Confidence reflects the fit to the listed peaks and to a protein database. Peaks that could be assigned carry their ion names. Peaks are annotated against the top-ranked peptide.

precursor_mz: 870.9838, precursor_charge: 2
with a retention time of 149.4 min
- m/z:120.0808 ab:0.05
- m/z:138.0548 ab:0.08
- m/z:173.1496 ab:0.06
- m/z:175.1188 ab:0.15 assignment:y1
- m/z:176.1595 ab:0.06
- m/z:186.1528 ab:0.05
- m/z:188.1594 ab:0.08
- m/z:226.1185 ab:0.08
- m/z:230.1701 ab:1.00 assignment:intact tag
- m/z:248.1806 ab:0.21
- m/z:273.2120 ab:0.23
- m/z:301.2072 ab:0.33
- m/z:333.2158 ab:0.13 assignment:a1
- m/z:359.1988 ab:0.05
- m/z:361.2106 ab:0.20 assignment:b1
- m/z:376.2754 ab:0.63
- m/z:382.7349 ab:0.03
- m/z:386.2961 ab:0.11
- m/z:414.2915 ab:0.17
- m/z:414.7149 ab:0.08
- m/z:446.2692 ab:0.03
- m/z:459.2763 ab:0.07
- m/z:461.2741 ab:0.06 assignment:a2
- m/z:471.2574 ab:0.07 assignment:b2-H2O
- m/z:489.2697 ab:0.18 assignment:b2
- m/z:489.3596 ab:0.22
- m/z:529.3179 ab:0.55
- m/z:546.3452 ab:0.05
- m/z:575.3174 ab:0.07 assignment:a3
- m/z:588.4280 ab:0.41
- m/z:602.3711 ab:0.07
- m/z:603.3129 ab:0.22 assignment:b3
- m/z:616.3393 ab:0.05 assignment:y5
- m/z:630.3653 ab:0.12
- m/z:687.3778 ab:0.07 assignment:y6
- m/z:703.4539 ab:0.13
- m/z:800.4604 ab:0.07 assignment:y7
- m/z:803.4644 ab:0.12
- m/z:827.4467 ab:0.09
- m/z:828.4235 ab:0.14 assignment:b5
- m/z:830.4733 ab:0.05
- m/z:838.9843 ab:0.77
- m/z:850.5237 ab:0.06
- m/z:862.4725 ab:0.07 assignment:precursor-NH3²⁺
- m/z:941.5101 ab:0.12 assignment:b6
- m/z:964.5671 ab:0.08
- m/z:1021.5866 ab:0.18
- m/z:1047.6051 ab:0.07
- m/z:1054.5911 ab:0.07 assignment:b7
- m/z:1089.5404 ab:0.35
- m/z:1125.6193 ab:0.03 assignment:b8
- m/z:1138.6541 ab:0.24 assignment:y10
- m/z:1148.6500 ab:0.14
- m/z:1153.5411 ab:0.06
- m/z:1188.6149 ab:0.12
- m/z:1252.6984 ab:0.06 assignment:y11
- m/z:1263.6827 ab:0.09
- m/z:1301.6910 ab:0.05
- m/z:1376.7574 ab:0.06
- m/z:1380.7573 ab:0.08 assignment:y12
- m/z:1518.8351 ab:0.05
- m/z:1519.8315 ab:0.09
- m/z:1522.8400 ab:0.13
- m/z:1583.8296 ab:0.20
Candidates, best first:
1. [TMT6plex]-MQNPQILAALQER - very high, 99%
Modifications: a TMT 6/10/11-plex tag on the N-terminus; Elemental formula: C72[13C]4H130N21[15N]O22S; Monoisotopic mass: 1739.9555 Da; Error: -1.4 ppm; Bonds covered: 8 of 12; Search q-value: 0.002; Measured neutral mass: 1739.953 Da; Residues the ladder does not order: P4-Q5, A9-E12

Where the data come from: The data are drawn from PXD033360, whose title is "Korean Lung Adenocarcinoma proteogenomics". Organism(s): Homo sapiens. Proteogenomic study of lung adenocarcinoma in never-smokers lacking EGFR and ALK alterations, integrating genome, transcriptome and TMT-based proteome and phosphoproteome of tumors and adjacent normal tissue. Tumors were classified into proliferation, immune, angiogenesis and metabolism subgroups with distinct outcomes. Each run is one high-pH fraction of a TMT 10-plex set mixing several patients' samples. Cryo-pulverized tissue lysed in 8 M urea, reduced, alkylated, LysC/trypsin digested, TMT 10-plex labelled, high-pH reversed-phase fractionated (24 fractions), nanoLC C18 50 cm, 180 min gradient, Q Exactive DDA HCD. Sample conditions: material: lung tissue; clinical group: never-smoker lung adenocarcinoma without EGFR or ALK alteration; extract: tryptic peptides, high-pH reversed-phase fraction, global proteome; fraction: 3. The proteins had been digested by trypsin. Run on Q Exactive, fragmented with HCD.